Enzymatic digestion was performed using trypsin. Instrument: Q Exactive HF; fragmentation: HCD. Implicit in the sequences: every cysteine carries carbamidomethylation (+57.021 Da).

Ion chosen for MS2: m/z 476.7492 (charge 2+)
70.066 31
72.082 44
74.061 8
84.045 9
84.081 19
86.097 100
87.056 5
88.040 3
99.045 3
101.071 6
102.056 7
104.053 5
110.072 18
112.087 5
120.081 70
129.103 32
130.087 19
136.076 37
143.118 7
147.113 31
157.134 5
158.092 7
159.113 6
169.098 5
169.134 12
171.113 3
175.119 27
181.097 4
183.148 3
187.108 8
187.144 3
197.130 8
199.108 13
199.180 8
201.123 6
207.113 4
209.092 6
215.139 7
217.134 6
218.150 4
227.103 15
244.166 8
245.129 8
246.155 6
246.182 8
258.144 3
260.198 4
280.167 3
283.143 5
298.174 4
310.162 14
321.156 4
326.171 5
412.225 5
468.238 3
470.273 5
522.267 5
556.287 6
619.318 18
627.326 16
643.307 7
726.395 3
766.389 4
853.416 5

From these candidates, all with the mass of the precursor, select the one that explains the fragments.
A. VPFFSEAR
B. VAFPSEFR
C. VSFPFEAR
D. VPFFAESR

VSFPFEAR, option C.

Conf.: 98%
Fragment annotation: 175.119 y1, 246.155 y2, 522.267 y4, 619.318 y5, 310.162 y5 2+, 766.389 y6, 853.416 y7, 187.108 b2, 158.092 y1-NH3, 169.098 b2-H2O, 159.113 a2, 468.238 p-NH3 2+, 70.066 Imm-P, 72.082 Imm-V, 84.045 Imm-E-H2O, 102.056 Imm-E, 112.087 Imm-R-NH3, 120.081 Imm-F